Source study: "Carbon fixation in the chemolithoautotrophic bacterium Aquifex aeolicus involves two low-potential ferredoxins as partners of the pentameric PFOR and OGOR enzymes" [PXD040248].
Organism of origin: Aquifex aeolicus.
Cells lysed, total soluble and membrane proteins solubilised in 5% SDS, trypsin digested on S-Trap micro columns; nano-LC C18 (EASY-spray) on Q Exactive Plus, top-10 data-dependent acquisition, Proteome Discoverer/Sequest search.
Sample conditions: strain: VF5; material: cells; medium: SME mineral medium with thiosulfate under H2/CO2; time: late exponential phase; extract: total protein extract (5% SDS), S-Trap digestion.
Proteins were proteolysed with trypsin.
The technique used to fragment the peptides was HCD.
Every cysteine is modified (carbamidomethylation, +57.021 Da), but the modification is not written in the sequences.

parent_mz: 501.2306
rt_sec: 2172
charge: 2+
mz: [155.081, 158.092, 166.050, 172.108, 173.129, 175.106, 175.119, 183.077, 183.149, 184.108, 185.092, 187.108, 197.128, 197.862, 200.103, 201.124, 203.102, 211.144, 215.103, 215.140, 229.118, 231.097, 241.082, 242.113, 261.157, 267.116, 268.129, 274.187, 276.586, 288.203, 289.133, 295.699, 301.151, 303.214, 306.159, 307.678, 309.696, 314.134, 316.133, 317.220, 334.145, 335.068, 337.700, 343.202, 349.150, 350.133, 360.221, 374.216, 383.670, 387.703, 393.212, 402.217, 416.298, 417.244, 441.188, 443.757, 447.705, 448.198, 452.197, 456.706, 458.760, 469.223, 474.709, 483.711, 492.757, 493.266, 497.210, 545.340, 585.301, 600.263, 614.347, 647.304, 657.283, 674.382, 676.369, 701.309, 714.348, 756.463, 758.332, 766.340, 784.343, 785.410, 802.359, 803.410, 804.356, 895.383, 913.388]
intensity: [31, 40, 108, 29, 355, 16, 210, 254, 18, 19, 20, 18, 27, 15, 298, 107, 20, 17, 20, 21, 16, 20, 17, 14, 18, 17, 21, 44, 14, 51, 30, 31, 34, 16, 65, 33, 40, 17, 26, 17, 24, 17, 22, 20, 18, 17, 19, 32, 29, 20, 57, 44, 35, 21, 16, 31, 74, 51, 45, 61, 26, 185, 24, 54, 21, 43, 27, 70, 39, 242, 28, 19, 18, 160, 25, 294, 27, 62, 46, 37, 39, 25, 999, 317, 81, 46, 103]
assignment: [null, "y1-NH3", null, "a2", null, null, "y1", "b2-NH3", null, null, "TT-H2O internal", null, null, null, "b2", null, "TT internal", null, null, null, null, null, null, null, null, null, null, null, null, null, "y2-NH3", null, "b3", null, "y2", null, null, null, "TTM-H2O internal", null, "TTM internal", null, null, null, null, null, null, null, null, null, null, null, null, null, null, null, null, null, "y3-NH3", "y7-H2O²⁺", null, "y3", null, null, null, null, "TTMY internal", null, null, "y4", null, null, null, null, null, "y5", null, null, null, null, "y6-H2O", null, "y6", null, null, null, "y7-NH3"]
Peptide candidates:
1. AQTTMYMR: very high
Modified residues: none | Chemical formula: C41H68N12O13S2 | Share of listed intensity explained: 52% | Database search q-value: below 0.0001 | Protein: Outer membrane protein c (oprC, O66812) | Observed mass: 1000.447 Da | Order not fixed by the main ion series: A1-Q2